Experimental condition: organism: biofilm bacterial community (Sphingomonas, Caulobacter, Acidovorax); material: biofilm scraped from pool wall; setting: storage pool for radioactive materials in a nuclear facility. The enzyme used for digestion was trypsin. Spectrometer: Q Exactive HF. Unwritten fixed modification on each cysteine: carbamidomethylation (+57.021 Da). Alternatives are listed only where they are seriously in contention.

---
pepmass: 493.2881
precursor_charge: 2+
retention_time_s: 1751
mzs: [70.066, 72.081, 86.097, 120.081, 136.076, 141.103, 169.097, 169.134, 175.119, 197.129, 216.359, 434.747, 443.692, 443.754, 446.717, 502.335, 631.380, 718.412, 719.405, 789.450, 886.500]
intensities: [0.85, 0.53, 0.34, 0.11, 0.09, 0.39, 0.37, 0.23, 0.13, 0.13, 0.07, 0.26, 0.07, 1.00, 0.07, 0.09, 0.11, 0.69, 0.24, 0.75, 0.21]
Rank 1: VPASETILR [99%]
Modified residues: none | Elemental formula: C43H76N12O14 | Calculated monoisotopic mass: 984.5604 Da | Precursor error: +1.3 ppm | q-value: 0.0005 | Neutral mass: 984.562 Da | Order not fixed by the main ion series: T6-L8
Fragment annotation:
m/z 443.754: y8^2+
m/z 70.066: immonium P
m/z 789.450: y7
m/z 718.412: y6
m/z 72.081: immonium V
m/z 141.103: int PA-CO
m/z 169.097: int PA
m/z 86.097: immonium L/I
m/z 434.747: y8-H2O^2+
m/z 169.134: a2
m/z 886.500: y8
m/z 175.119: y1
m/z 197.129: b2
m/z 631.380: y5
m/z 502.335: y4